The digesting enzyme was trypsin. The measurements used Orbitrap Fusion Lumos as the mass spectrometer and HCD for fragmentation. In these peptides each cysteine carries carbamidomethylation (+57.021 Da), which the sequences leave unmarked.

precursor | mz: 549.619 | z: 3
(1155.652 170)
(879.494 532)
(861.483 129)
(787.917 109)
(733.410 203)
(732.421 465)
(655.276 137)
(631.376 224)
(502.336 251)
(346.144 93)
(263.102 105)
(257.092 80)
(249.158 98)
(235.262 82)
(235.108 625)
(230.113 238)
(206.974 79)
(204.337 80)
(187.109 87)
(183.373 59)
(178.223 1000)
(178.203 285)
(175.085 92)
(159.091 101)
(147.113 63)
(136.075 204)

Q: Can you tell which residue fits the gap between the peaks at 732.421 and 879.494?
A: The gap equals 147.073 and corresponds to phenylalanine (F), which has a residue mass of 147.068.

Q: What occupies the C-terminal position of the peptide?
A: Lysine, K.

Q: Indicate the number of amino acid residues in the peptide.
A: Number of residues: 12.

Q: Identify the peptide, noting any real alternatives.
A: DFTQYIFTEK[+114.0429]LK (near certain)

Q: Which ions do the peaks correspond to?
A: 136.075 is imm Y, 147.113 is y1, 230.113 is internal TQ, 235.108 is a2, 263.102 is b2, 346.144 is b3-H2O, 502.336 is y3, 631.376 is y4, 655.276 is b5, 732.421 is y5, 861.483 is y6-H2O, 879.494 is y6, 1155.652 is y8

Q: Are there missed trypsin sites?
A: Count: 0.

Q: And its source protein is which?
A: H/ACA ribonucleoprotein complex non-core subunit NAF1 (NAF1, Q96HR8), residues 281 to 292.

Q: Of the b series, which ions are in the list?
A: b2 and b5.

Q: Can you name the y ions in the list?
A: y1, y3, y4, y5, y6 and y8.